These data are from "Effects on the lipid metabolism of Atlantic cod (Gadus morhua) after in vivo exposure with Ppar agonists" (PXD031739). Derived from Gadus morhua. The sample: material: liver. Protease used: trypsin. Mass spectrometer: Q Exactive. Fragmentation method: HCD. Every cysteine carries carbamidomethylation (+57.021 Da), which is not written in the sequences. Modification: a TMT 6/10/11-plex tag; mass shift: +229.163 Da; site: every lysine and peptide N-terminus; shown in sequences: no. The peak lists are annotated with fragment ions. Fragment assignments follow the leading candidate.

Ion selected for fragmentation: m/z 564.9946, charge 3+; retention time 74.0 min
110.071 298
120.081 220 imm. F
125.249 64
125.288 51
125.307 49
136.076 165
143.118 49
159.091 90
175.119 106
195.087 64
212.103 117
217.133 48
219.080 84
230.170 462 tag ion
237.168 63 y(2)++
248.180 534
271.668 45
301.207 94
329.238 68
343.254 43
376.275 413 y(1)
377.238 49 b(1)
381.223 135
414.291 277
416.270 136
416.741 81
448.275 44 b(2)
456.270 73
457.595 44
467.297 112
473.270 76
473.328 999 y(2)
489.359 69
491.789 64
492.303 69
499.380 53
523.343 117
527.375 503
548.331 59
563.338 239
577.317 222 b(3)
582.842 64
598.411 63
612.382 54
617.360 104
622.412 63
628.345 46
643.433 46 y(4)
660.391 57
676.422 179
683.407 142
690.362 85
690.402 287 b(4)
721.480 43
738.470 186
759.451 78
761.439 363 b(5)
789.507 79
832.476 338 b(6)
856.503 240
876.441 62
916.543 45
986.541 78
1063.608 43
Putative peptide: FAELAAM[Oxidation]AGIPK
Probability: 0.99
Elemental formula: C72[13C]8H131N15[15N]2O20S
Mass error: -3.9 ppm
Explained intensity: 38%
Bonds covered: 9 of 11
From protein: 10-formyltetrahydrofolate dehydrogenase (aldh1l1, A0A8C5B7S4)
Observed mass: 1691.962 Da